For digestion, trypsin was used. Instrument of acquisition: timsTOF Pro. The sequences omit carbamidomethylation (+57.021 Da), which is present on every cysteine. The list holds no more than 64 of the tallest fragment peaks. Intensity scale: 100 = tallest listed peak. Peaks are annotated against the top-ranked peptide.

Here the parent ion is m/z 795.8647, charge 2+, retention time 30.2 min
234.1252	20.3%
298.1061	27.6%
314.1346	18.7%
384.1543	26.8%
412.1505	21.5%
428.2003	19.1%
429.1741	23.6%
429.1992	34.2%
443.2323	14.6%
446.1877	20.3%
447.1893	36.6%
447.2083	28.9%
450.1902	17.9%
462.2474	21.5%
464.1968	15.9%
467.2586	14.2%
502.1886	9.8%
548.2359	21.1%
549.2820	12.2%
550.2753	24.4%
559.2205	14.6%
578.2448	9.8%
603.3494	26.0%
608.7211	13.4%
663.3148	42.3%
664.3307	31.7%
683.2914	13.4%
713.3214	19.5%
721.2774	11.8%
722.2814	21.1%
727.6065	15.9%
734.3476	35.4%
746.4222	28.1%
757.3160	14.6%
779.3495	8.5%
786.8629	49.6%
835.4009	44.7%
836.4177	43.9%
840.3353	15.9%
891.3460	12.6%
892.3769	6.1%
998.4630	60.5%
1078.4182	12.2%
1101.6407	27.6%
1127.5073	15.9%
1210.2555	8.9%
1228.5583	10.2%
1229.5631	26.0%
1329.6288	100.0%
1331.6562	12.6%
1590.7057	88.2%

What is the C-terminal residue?
Residue: arginine (R).

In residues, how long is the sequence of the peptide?
Residues: 13.

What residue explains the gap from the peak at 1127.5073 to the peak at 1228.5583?
With a residue mass of 101.0477, threonine (T) matches the gap of 101.0510.

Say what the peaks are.
y(3): 462.2474
y(4): 549.2820
y(5): 663.3148
y(6): 734.3476
y(7): 835.4009
y(8): 998.4630
y(9): 1127.5073
y(10): 1228.5583
y(11): 1329.6288
b(4)-NH3: 447.1893
b(7)-NH3: 840.3353
a(2): 234.1252
prec-H2O^2+: 786.8629
prec: 1590.7057

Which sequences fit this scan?
NFTTEYTANSWTR (confidence 0.99)

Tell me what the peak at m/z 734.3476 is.
You are looking at y(6) at m/z 734.3476, which corresponds to the last 6 residues (ANSWTR), charge 1+.

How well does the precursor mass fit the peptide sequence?
The error is +2.4 ppm relative to the theoretical m/z of 795.8628.

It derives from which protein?
Long-chain fatty acid transport protein (CCNA_02179, A0A0H3CA13), residues 141 to 153.